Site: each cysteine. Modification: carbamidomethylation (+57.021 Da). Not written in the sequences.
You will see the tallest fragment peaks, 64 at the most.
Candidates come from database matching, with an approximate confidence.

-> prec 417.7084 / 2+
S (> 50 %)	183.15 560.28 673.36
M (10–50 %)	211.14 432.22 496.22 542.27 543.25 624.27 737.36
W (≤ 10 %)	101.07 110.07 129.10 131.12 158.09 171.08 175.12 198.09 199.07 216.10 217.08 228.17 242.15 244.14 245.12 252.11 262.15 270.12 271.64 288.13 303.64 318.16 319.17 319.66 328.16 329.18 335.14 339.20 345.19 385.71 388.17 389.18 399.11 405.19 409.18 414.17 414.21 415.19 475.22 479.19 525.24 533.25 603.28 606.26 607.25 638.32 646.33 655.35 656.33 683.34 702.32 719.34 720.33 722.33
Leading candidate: PLQSM[Oxidation]SR
Conf.: 99%
Precursor mass error: -5.1 ppm
Cleavages seen: 6 of 6
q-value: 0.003
Peptide ends: one end was not made by the enzyme
Order not shown by the fragments: none
Fragment annotation: 101.07: imm(Q) | 158.09: y1-NH3 | 175.12: y1 | 183.15: a2 | 211.14: b2 | 244.14: y2-H2O | 245.12: y2-NH3 | 262.15: y2 | 303.64: y5-H2O++ | 329.18: internal LQS | 339.20: b3 | 345.19: y3-CH4SO | 385.71: parent-CH4SO++ | 409.18: y3 | 432.22: y4-CH4SO | 479.19: y4-NH3 | 496.22: y4 | 560.28: y5-CH4SO | 606.26: y5-H2O | 607.25: y5-NH3 | 624.27: y5 | 673.36: y6-CH4SO | 719.34: y6-H2O | 720.33: y6-NH3 | 737.36: y6

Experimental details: The sample was digested using trypsin. The fragmentation method was HCD, and the measurements were made on Orbitrap Fusion Lumos.